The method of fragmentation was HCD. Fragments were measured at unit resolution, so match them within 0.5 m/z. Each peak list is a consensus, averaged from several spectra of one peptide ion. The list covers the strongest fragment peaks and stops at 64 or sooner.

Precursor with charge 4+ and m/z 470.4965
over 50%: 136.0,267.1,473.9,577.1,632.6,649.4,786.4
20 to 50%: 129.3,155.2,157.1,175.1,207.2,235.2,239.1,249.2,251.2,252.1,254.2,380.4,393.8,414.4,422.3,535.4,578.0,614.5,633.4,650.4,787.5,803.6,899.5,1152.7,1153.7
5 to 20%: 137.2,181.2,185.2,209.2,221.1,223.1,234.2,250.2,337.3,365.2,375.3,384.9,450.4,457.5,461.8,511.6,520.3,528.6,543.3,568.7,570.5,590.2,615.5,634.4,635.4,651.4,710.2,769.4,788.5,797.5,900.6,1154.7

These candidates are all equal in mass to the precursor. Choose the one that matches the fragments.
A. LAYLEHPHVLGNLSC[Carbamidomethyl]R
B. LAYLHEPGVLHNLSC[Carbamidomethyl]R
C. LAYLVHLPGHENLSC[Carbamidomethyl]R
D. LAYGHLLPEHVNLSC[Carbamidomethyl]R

Option B, LAYLHEPGVLHNLSC[Carbamidomethyl]R.

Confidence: very strong
Peak identities:
136.0,Imm-Y
157.1,a2 or y1-H2O
175.1,y1
185.2,b2
393.8,y6++
422.3,y3
450.4,y7++
473.9,y12+++
511.6,y13+++
528.6,y9++
535.4,y4
577.1,y10++
649.4,y5
650.4,y5 M+1
710.2,y12++
769.4,y6-NH3
786.4,y6
787.5,y6 M+1
899.5,y7
900.6,y7 M+1
1152.7,y10
1153.7,y10 M+1